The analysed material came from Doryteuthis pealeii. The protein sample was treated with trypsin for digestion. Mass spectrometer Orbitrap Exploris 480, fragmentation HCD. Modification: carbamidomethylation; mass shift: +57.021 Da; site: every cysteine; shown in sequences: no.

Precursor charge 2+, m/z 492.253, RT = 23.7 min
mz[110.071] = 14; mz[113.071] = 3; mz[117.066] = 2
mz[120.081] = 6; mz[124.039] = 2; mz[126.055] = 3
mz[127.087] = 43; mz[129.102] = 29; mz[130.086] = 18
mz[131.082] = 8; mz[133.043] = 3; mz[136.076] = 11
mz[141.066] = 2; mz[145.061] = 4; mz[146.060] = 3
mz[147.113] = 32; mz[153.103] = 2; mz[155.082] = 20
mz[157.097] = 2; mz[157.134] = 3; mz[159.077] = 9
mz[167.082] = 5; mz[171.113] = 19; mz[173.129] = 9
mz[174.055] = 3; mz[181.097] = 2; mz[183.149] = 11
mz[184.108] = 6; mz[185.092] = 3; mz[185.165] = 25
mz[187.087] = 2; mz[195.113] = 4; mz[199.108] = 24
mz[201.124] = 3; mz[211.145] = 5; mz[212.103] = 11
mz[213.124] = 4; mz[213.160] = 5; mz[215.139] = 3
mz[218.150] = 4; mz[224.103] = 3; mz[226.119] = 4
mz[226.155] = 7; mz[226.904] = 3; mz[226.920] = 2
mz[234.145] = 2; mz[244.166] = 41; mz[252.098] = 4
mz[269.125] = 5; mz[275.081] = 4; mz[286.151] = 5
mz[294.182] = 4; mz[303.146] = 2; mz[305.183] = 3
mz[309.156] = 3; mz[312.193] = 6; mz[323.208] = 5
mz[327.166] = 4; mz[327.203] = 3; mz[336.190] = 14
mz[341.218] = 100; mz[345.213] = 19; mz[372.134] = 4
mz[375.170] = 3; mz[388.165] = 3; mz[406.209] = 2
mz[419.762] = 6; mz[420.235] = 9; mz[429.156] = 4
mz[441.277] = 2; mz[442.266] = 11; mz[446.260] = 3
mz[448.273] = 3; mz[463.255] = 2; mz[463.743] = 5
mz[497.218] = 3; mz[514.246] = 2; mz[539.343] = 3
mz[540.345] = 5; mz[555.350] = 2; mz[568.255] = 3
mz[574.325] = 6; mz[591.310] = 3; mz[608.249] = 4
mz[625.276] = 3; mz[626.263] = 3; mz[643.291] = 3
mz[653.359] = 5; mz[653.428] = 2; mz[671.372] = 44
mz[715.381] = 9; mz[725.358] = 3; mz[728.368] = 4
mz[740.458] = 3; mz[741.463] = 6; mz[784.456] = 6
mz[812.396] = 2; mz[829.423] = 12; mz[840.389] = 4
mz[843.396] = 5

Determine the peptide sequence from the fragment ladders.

The 2+ precursor ion, m/z 492.253, has neutral mass 982.491 Da.

y series from the C-terminal end, starting value H2O + H+ (19.018):
y1 147.113: +128.095 = K
y2 244.166: +97.053 = P
y3 341.218: +97.052 = P
y4 442.266: +101.048 = T
y5 555.350: +113.084 = L/I
y6 715.381: +160.031 = C(+57.02)
y7 829.423: +114.042 = N
Delta (MH+ - last y): 154.08 = a gap (could be G + P, in either order)

In the b series, reading runs from the N-terminus and begins at a proton (1.007):
b2 155.082: +154.075 = a gap (could be G + P, in either order)
b3 269.125: +114.043 = N
b4 429.156: +160.031 = C(+57.02)
b6 643.291: +214.135 = a gap (could be L/I + T, in either order)
Subtract the last b ion from the whole peptide (MH+, less water): 322.20 = a gap that this step does not resolve

That gives {154.075}NCLTPPK; these steps do not settle the rest. I and L are not distinguished.

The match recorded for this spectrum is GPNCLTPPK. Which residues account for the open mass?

GP accounts for the 154.075 gap (calc. 154.074).
Peptide mass: 982.491 Da (calculated).

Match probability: 0.99
Peaks accounted for: a2 = 127.09, y1-H2O = 129.10, y1-NH3 = 130.09, C(cam) immonium = 133.04, y1 = 147.11, b2 = 155.08, y4-NH3^2 = 213.12, y2-H2O = 226.16, y2 = 244.17, b3-NH3 = 252.10, b3 = 269.13, int. LTP-H2O = 294.18, int. LTP = 312.19, y3-H2O = 323.21, y3 = 341.22, int. PNC = 372.13, int. CLT = 375.17, int. NCL = 388.17, y7-H2O^2 = 406.21, b4 = 429.16, y4 = 442.27, y8^2 = 463.74, y5 = 555.35, b6-H2O = 625.28, b6-NH3 = 626.26, b6 = 643.29, y6 = 715.38, y7-NH3 = 812.40, y7 = 829.42